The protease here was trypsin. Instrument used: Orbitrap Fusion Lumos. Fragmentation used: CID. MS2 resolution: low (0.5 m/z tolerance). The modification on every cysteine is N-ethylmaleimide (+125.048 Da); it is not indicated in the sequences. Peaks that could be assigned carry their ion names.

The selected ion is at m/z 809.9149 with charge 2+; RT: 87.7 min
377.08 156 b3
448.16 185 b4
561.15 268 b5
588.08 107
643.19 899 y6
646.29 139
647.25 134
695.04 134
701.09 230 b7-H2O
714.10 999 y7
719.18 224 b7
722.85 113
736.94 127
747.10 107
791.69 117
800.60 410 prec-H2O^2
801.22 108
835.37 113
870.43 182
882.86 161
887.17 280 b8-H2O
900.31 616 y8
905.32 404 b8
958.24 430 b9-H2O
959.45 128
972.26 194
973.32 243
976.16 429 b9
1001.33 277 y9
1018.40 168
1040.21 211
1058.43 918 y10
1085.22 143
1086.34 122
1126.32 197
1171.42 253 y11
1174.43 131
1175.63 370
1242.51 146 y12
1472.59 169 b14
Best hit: NDFALGTWAPINTAK
Confidence: secure
Runners-up: none close
Modifications: none | Elemental formula: C74H111N19O22 | Precursor mass error: +0.1 ppm | Explained intensity: 68% | Bonds covered: 8 of 14 | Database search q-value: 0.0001 | Order not shown by the fragments: N1-F3, P10-A14